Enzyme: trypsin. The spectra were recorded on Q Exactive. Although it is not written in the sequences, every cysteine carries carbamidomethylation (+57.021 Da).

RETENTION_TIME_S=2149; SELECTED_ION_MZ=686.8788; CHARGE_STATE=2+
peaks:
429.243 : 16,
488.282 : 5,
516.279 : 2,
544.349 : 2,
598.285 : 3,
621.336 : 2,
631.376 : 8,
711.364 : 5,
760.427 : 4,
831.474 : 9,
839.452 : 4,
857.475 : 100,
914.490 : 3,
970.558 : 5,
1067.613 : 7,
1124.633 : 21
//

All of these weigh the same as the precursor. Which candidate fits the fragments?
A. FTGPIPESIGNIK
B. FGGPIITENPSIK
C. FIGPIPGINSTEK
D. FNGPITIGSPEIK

A fits best.

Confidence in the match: almost certain, 99%
Annotation: y8++ (429.243) | b5+ (516.279) | y5+ (544.349) | int. PESIGN (598.285) | y6+ (631.376) | y7+ (760.427) | y8-H2O+ (839.452) | y8+ (857.475) | y9+ (970.558) | y10+ (1067.613) | y11+ (1124.633)